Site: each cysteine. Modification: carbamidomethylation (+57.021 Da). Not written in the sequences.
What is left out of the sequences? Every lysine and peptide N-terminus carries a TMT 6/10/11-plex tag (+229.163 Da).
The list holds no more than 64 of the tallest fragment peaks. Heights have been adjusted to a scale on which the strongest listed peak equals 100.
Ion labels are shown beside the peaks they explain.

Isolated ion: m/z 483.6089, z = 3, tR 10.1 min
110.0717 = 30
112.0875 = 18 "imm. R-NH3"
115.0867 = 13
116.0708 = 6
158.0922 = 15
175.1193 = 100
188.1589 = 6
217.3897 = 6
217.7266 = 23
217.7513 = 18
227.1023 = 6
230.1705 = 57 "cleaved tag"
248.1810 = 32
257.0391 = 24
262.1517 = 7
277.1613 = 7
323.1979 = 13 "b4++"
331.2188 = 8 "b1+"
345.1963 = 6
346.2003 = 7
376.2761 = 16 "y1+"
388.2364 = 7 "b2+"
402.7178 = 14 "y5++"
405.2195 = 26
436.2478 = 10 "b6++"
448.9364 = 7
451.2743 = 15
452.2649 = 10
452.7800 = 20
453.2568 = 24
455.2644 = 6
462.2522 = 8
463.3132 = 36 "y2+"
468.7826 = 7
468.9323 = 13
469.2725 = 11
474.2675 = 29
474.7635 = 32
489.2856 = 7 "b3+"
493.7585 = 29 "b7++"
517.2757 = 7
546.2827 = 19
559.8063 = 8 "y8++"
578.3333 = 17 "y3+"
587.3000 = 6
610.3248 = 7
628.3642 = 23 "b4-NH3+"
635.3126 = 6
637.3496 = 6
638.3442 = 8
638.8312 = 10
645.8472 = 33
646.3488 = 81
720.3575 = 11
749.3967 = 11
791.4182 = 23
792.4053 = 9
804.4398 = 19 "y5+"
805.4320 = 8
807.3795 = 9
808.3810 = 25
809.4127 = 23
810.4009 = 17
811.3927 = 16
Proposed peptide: TGTRPEDSK (prob. 0.99)
Monoisotopic mass: 1447.8037 Da | Precursor mass error: +0.8 ppm | Intensity explained: 25% | Neutral mass: 1447.805 Da | Stretches of unproven order: P5-E6

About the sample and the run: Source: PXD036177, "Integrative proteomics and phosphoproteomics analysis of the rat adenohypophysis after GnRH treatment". organism=Rattus norvegicus. Sample details: material: adenohypophysis; multiplexed conditions: negative control and GnRH (gonadorelin) treated. Enzyme used for proteolysis: trypsin. The spectra come from Q Exactive HF, and fragmentation was by HCD.